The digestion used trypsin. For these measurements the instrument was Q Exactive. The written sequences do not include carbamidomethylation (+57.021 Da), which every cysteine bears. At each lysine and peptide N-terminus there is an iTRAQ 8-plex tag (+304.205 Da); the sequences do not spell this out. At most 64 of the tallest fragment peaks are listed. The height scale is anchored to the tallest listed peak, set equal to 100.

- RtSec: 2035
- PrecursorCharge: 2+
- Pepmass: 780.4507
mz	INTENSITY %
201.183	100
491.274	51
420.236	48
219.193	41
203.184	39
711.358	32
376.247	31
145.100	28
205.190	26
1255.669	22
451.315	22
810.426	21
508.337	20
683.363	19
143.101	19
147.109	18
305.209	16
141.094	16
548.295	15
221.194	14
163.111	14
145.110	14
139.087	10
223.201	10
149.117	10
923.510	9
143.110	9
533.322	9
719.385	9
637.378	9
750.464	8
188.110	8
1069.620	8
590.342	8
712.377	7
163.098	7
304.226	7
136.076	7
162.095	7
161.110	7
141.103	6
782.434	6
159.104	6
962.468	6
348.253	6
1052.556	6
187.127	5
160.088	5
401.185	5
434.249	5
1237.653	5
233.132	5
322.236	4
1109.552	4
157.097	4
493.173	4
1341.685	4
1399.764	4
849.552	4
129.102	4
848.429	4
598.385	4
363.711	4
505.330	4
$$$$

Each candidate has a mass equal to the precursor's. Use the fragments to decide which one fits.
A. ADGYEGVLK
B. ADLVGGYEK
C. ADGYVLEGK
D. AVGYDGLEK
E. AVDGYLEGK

ADGYVLEGK, labeled C. The number of matched b and y ions is 6 for A, 4 for B, 12 for C, 4 for D and 9 for E.

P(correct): 99%
Assignments:
136.076  imm(Y)
305.209  whole tag
348.253  a1
376.247  b1
451.315  y1
491.274  b2
508.337  y2
548.295  b3
637.378  y3
683.363  a4
711.358  b4
750.464  y4
782.434  a5
810.426  b5
923.510  b6
1052.556  b7
1069.620  y7
Likely also present: DLGEENFK, charge 2, m/z 780.43; its peaks: b2 533.322, b3 590.342, y2 598.385, b4 719.385, b5 848.429, b6 962.468